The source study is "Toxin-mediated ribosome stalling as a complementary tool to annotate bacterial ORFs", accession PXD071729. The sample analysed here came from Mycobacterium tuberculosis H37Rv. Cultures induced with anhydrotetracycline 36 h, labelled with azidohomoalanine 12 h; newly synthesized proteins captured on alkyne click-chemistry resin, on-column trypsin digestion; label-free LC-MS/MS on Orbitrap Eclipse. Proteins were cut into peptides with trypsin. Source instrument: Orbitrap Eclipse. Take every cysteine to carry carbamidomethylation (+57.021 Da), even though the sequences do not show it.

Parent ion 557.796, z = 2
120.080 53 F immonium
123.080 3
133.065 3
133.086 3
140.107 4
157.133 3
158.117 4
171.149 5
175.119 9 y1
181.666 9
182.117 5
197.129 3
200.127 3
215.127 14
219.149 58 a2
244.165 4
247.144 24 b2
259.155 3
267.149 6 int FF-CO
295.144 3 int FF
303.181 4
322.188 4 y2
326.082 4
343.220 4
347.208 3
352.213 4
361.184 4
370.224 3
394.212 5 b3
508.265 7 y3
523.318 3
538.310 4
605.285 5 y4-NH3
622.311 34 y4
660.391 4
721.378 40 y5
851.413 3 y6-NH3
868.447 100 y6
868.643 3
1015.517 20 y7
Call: VFFVNWFR
Confidence: 99%
Molecular formula: C58H75N13O10
Monoisotopic mass: 1113.5760 Da
Matched intensity: 78%
Bond coverage: 7 of 7